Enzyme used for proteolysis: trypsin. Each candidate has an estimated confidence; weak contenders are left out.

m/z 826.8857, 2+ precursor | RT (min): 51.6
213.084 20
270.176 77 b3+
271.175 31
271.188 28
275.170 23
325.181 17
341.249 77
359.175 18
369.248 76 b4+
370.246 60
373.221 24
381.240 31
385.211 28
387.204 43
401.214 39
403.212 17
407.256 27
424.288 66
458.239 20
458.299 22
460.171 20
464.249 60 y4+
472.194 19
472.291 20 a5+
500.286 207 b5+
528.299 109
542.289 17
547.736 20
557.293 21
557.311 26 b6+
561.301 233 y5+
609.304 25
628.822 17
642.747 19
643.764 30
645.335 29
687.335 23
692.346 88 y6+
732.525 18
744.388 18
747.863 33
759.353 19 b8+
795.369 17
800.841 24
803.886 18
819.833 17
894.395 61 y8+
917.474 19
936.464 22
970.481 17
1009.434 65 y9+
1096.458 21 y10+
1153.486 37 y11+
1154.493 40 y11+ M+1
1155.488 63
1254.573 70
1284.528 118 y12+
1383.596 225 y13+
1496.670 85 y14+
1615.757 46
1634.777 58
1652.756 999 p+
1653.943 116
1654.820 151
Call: VGIVMGSDSDMPVMSK
Reliability: near certain
Modifications: none
Chemical formula: C68H117N17O24S3
Calculated mass: 1651.7620 Da
Error: -3.1 ppm
Bond coverage: 10 of 15
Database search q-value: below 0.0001
Residues the ladder does not order: V1-G2, S9-D10, V13-K16